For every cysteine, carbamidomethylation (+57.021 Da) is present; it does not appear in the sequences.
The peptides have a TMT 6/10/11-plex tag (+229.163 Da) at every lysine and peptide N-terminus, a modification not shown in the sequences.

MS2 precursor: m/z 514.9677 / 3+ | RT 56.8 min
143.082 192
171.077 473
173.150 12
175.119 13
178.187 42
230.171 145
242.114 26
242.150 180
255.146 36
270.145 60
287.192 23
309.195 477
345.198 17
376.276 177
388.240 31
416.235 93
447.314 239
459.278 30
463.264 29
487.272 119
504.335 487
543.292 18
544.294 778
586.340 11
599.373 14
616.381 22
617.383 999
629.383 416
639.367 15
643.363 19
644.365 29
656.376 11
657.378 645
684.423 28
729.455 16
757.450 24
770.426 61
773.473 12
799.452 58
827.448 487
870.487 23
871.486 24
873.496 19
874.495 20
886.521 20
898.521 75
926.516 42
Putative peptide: GEAGIP[Oxidation]GVP[Oxidation]GAK
ID confidence: 0.90
PTMs: oxidation on P6 and oxidation on P9
Molecular formula: C62[13C]8H117N15[15N]2O21
Calculated mass: 1541.8819 Da
Intensity explained: 94%
Source protein: Collagen alpha-1(III) chain (COL3A1, P02461)
Position in protein: 450-461
Order taken from the database: none
Explained peaks: 617.383 -> y4 | 544.294 -> b4 | 657.378 -> b5 | 504.335 -> y3 | 827.448 -> b7 | 309.195 -> y4^2 | 171.077 -> internal-P[Oxidation]G | 629.383 -> a5 | 447.314 -> y2 | 143.082 -> internal-P[Oxidation]G-28 | 242.150 -> internal-AGI | 376.276 -> y1 | 230.171 -> whole tag | 487.272 -> b3 | 416.235 -> b2 | 898.521 -> a8 | 770.426 -> b6 | 270.145 -> internal-P[Oxidation]GV | 799.452 -> a7 | 926.516 -> b8 | 388.240 -> a2 | 459.278 -> a3 | 242.114 -> internal-P[Oxidation]GA | 287.192 -> b1 | 886.521 -> y7 | 639.367 -> b5-18 | 599.373 -> y4-18 | 773.473 -> y6

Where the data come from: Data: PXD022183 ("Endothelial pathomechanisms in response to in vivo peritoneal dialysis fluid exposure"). The sample was taken from Homo sapiens. The proteins had been digested by trypsin. Note that the data were acquired on Q Exactive with HCD fragmentation.